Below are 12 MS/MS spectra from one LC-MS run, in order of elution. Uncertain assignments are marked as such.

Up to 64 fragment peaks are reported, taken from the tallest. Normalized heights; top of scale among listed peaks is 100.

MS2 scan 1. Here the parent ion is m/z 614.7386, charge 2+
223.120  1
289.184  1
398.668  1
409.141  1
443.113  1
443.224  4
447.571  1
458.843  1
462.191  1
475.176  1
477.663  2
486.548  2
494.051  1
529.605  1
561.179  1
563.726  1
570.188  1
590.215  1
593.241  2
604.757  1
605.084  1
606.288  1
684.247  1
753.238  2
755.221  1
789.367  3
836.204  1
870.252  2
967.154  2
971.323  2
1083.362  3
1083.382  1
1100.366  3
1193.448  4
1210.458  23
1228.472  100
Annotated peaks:
| m/z | ion |
|---|---|
| 289.184 | y3 |
| 789.367 | y9 |
| 971.323 | y10 |
| 1100.366 | y11 |
| 477.663 | y10-NH3++ |
| 1083.362 | y11-NH3 |
| 1228.472 | precursor |
Proposed sequence: KEEAGADDAAAK with an iron(III) ion in place of three protons (+52.911 Da) (unlocalised)
Assignment confidence: 0.40
Precursor neutral mass: 1227.463 Da

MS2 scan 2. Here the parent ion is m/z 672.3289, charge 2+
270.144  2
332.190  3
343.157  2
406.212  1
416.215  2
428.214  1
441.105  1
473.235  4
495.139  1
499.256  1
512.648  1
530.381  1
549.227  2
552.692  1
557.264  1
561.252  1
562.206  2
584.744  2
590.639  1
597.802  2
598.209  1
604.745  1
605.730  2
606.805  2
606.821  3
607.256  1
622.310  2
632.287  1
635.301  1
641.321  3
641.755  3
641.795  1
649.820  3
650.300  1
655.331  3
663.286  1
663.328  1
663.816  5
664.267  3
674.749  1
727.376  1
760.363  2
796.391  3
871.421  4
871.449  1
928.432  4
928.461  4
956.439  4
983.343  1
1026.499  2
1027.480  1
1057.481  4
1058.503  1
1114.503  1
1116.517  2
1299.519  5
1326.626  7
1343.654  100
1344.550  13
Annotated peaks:
| m/z | ion |
|---|---|
| 760.363 | y7 |
| 928.461 | y9 |
| 1057.481 | y10 |
| 1114.503 | y11 |
| 416.215 | b4 |
| 655.331 | b7 |
| 1026.499 | b11 |
| 270.144 | b3-NH3 |
| 597.802 | b12-NH3++ |
| 663.328 | precursor-H2O++ |
| 663.816 | precursor-NH3++ |
| 1343.654 | precursor |
Proposed sequence: TKGEPAAANDAK(+57.02)N
Assignment confidence: 0.30
Precursor neutral mass: 1342.643 Da

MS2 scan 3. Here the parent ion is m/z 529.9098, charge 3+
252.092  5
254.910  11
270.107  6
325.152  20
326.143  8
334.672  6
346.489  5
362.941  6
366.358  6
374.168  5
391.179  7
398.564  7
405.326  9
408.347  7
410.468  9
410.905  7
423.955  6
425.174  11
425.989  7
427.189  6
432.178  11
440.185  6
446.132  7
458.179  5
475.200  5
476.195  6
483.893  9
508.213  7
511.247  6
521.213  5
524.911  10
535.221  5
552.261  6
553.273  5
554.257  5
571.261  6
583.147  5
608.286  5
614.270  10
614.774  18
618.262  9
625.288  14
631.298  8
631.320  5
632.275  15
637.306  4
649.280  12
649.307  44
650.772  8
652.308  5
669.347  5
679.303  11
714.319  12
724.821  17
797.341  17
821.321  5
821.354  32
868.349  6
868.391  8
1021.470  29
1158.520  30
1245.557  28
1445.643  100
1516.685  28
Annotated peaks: none
Proposed sequence: no peptide assigned
Precursor neutral mass: 1586.708 Da

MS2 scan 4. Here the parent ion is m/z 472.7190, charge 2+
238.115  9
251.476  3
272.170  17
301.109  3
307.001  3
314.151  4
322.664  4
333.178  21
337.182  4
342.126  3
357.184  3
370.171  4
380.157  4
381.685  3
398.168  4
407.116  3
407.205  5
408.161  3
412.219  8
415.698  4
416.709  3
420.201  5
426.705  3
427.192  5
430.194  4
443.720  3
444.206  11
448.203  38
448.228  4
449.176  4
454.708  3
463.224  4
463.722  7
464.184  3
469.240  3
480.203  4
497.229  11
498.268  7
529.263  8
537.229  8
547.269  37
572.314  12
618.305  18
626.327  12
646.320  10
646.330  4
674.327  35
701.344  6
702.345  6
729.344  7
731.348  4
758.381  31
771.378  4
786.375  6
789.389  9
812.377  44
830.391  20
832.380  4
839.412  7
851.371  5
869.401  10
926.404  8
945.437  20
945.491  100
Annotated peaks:
| m/z | ion |
|---|---|
| 333.178 | y3 |
| 448.203 | y4 |
| 547.269 | y5 |
| 618.305 | y6 |
| 701.344 | y7 |
| 830.391 | y8 |
| 415.698 | y8++ |
| 444.206 | y9++ |
| 398.168 | b5 |
| 497.229 | b6 |
| 430.194 | y4-H2O |
| 529.263 | y5-H2O |
| 812.377 | y8-H2O |
| 869.401 | y9-H2O |
| 380.157 | b5-H2O |
| 370.171 | a5 |
| 469.240 | a6 |
| 463.722 | precursor-H2O++ |
Proposed sequence: GGET(-18.01)AVDGEK
Assignment confidence: 0.80
Other contenders: GGE(-18.01)TAVDGEK (0.10)
These differ only in where the modification sits.
Organism: Caulobacter vibrioides | Precursor neutral mass: 943.423 Da

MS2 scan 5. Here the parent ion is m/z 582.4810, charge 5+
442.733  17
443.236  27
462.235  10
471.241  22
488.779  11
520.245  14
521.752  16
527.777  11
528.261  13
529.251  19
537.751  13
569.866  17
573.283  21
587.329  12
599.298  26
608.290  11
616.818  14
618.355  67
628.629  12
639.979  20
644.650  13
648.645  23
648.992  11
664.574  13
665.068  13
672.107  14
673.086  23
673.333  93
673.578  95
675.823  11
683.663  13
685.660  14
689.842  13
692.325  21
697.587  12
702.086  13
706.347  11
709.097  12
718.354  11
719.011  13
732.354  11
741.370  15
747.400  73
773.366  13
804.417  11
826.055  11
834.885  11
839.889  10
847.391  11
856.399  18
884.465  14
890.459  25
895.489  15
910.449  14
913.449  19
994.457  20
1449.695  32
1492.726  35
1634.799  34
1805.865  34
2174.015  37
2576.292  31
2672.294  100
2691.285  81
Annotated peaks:
| m/z | ion |
|---|---|
| 618.355 | y6 |
| 747.400 | y7 |
| 884.465 | y8 |
| 442.733 | y8++ |
| 471.241 | y9++ |
| 528.261 | y10++ |
| 599.298 | y12++ |
| 706.347 | b13++ |
| 856.399 | b16++ |
| 462.235 | y9-H2O++ |
| 2672.294 | y26-H2O |
| 847.391 | b16-H2O++ |
Proposed sequence: SMN(+0.98)NVGRPTRPEAANDAANGHETLTGAR
Assignment confidence: 0.40
Other contenders: SMNN(+0.98)VGRPTRPEAANDAANGHETLTGAR (0.35); SMNNVGR(+0.98)PTRPEAANDAANGHETLTGAR (0.05)
These differ only in where the modification sits.
Organism: Caulobacter vibrioides | Precursor neutral mass: 2907.369 Da

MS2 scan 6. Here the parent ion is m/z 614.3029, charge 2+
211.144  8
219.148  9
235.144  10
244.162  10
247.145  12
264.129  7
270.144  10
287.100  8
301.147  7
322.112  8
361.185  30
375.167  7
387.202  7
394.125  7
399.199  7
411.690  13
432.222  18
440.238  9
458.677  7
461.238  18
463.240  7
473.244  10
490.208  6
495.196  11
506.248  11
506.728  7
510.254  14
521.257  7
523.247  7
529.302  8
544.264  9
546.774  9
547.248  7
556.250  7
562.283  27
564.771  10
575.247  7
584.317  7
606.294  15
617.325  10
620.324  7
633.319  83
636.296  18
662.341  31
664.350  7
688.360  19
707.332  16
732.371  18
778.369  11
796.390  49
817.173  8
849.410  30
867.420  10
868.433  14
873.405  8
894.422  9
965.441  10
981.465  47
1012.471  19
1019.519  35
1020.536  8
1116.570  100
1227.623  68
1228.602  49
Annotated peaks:
| m/z | ion |
|---|---|
| 461.238 | y4 |
| 562.283 | y5 |
| 633.319 | y6 |
| 796.390 | y7 |
| 867.420 | y8 |
| 981.465 | y9 |
| 564.771 | y10++ |
| 247.145 | b2 |
| 361.185 | b3 |
| 432.222 | b4 |
| 544.264 | y5-H2O |
| 778.369 | y7-H2O |
| 849.410 | y8-H2O |
| 556.250 | y10-NH3++ |
| 219.148 | a2 |
Proposed sequence: VFNAYATK(+57.02)DAA
Assignment confidence: 0.70
Precursor neutral mass: 1226.591 Da

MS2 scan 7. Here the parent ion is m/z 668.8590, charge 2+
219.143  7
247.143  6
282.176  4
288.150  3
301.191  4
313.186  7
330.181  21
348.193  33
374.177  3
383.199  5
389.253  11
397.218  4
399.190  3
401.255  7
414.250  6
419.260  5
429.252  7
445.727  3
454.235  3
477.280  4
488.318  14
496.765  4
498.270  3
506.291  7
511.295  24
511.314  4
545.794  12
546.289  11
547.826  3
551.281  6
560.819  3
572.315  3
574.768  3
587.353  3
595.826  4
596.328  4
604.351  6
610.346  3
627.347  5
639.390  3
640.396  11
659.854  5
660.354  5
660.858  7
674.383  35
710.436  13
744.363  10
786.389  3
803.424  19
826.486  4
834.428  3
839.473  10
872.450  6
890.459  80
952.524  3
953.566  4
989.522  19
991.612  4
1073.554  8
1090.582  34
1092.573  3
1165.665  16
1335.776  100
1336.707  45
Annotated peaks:
| m/z | ion |
|---|---|
| 389.253 | y3 |
| 488.318 | y4 |
| 674.383 | y6 |
| 803.424 | y7 |
| 890.459 | y8 |
| 445.727 | y8++ |
| 989.522 | y9 |
| 1090.582 | y10 |
| 545.794 | y10++ |
| 247.143 | b2 |
| 348.193 | b3 |
| 786.389 | y7-NH3 |
| 872.450 | y8-H2O |
| 1073.554 | y10-NH3 |
| 330.181 | b3-H2O |
| 429.252 | b4-H2O |
| 659.854 | precursor-H2O++ |
| 660.354 | precursor-NH3++ |
| 1336.707 | precursor |
| 660.858 | precursor-NH3++ isotope |
Proposed sequence: FVTVSEADVK(+57.02)GK
Assignment confidence: 0.65
Other contenders: FVTVSEADVKGK(+57.02) (0.05)
These differ only in where the modification sits.
Precursor neutral mass: 1335.703 Da

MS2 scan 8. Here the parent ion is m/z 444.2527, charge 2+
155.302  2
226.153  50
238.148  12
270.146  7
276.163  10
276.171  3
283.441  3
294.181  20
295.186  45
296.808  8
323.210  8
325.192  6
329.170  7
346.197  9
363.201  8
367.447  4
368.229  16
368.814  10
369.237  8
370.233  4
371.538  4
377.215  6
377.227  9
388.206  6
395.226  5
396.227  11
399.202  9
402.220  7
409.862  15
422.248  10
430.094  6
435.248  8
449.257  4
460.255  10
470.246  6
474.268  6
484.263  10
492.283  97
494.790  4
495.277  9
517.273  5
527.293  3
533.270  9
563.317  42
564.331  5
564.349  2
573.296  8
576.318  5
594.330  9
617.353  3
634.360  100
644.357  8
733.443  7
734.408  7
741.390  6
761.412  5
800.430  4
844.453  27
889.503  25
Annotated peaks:
| m/z | ion |
|---|---|
| 294.181 | y2 |
| 395.226 | y3 |
| 492.283 | y4 |
| 563.317 | y5 |
| 634.360 | y6 |
| 325.192 | b4 |
| 396.227 | b5 |
| 594.330 | b7 |
| 741.390 | b8 |
| 276.171 | y2-H2O |
| 377.215 | y3-H2O |
| 474.268 | y4-H2O |
| 576.318 | b7-H2O |
| 226.153 | a3 |
| 368.229 | a5 |
| 435.248 | precursor-H2O++ |
| 270.146 | int. APT |
Proposed sequence: AT(-18.01)VAAPTFK
Assignment confidence: 0.85
Mods: dehydration on T2 | Calculated mass: 886.4913 Da | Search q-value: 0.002 | Organism: Caulobacter vibrioides | Precursor neutral mass: 886.491 Da

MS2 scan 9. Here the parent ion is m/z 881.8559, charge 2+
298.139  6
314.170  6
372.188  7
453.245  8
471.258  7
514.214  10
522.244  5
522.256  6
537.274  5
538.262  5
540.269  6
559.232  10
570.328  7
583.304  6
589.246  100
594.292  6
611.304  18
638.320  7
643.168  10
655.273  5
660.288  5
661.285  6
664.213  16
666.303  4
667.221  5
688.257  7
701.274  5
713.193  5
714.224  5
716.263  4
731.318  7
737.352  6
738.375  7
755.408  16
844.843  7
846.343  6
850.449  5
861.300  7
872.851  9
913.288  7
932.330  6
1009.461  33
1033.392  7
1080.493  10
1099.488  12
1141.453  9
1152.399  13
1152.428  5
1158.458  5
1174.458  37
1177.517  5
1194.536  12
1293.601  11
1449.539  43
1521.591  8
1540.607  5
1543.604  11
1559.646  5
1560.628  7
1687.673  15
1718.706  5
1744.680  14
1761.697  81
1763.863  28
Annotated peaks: none
Proposed sequence: no peptide assigned
Precursor neutral mass: 1761.697 Da

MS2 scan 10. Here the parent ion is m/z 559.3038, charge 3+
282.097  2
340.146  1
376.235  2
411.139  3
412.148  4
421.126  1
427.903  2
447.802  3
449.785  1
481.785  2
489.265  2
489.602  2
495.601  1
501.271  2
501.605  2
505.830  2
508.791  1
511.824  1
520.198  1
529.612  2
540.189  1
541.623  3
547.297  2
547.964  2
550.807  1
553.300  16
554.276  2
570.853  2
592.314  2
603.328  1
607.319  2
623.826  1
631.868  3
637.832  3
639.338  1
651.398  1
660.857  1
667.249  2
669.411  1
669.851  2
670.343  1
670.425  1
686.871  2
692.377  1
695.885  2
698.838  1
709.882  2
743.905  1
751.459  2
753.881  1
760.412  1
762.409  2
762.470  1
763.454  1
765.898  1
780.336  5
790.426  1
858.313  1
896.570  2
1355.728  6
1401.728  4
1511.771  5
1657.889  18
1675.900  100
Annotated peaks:
| m/z | ion |
|---|---|
| 896.570 | y8 |
| 695.885 | y12++ |
| 760.412 | y13++ |
| 667.249 | b6 |
| 780.336 | b7 |
| 1401.728 | b13 |
| 686.871 | y12-H2O++ |
| 421.126 | b4-H2O |
| 520.198 | b5-H2O |
| 692.377 | b13-H2O++ |
| 1511.771 | b14-H2O |
| 553.300 | precursor-H2O+++ |
| 1675.900 | precursor |
Proposed sequence: VGEEVEIVGIRPVQK with an aluminium ion in place of three protons (+23.958 Da); the site is not settled
Assignment confidence: 0.40
Precursor neutral mass: 1674.890 Da

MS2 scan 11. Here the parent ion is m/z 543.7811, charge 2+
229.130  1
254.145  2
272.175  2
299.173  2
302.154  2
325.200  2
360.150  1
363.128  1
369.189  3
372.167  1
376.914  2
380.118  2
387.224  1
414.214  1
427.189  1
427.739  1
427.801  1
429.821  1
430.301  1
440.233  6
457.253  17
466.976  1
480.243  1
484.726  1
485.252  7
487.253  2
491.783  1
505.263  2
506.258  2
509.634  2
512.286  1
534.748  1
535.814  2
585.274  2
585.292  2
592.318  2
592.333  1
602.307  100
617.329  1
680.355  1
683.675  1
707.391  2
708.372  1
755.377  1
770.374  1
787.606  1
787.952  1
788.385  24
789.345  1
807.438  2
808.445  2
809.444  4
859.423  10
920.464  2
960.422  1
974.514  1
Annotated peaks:
| m/z | ion |
|---|---|
| 505.263 | y4 |
| 602.307 | y5 |
| 788.385 | y6 |
| 859.423 | y7 |
| 299.173 | b4 |
| 485.252 | b5 |
| 585.274 | y5-NH3 |
| 457.253 | a5 |
Proposed sequence: GGLAWPGC(+57.02)LR
Assignment confidence: 0.80
Precursor neutral mass: 1085.548 Da

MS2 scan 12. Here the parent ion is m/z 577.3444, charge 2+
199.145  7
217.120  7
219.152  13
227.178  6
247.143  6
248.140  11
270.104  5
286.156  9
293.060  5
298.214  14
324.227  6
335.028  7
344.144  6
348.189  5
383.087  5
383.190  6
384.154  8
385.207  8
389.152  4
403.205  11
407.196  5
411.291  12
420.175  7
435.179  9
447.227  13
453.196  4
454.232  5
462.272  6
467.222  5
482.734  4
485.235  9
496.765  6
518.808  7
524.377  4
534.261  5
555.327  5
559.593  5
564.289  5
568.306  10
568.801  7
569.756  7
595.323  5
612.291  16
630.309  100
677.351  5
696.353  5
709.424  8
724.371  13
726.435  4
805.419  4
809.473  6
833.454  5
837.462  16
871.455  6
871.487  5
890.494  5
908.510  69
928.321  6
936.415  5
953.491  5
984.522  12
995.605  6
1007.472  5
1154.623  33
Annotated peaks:
| m/z | ion |
|---|---|
| 420.175 | y4 |
| 630.309 | y6 |
| 199.145 | b2 |
| 298.214 | b3 |
| 411.291 | b4 |
| 524.377 | b5 |
| 612.291 | y6-H2O |
| 324.227 | int. LLP |
Proposed sequence: VVVLLPIN(+0.98)GTQ
Assignment confidence: 0.80
Other contenders: VVVLLPINGTQ(+0.98) (0.15)
These differ only in where the modification sits.
Organism: Caulobacter vibrioides | Precursor neutral mass: 1152.674 Da

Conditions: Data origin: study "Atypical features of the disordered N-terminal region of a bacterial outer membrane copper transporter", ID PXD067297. Sample species: Caulobacter vibrioides NA1000. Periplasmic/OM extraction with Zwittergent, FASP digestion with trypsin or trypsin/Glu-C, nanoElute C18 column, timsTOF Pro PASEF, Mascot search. Conditions of this sample: strain: NA1000; medium: PYE. Enzyme: trypsin. For these measurements the instrument was timsTOF Pro.